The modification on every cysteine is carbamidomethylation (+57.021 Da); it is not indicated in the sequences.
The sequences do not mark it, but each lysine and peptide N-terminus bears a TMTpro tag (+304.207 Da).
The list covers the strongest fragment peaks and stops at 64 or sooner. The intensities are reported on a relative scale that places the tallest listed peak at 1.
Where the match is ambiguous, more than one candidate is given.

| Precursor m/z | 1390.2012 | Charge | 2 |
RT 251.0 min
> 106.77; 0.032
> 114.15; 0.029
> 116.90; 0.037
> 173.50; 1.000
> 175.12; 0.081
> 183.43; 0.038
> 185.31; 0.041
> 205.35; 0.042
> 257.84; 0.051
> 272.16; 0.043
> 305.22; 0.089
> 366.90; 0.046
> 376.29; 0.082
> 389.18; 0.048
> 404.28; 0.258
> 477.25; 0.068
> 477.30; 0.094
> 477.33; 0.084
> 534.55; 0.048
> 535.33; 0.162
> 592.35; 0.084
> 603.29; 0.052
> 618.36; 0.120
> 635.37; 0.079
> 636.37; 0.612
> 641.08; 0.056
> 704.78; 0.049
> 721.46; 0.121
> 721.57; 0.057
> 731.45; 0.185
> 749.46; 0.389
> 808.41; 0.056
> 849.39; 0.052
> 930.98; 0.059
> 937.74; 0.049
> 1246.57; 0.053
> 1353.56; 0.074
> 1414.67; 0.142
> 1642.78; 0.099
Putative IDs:
  VMTIPYQPMPASSPVICAGGQDR	90%
Mods: only the fixed ones
Precursor mass error: +1.8 ppm
Organism: Mus musculus
Assigned peaks: y1 at 175.12, tag ion at 305.22, a1 at 376.29, int PYQ at 389.18, b1 at 404.28, b2 at 535.33, y6 at 603.29, b3-18 at 618.36, b3 at 636.37, a4 at 721.46, b4-18 at 731.45, b4 at 749.46, y14 at 1414.67, y16 at 1642.78

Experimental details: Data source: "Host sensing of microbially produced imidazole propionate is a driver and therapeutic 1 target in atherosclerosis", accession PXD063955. The sample is from Mus musculus. enzyme=trypsin. Spectra were recorded on Orbitrap Fusion using HCD fragmentation.